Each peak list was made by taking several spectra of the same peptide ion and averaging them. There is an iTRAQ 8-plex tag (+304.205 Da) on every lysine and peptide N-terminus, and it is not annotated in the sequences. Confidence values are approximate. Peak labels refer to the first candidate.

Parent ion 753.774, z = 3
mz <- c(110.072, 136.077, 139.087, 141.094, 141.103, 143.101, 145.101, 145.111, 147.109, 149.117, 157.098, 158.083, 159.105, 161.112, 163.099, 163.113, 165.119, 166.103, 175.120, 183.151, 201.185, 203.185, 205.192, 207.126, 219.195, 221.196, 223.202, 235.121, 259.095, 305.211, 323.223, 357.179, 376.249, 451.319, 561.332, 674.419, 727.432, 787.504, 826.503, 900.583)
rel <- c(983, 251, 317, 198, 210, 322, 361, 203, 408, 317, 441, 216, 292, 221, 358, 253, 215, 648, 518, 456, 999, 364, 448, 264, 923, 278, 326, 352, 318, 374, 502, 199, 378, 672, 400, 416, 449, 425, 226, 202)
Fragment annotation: [(451.319, "y1"), (727.432, "y3"), (826.503, "y4"), (376.249, "b1"), (561.332, "b3"), (674.419, "b4"), (787.504, "b5"), (900.583, "b6"), (110.072, "immonium H"), (305.211, "intact tag")]
Candidate: AANILIANNPHVFEK - 0.99
Matched intensity: 29% | From protein: ATP-dependent DNA helicase Rep (rep, P09980) | Protein's organism: Escherichia coli | Stretches of unproven order: A2-N3, A7-H11, F13-E14

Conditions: This one is from Escherichia coli. Fragmentation type: HCD.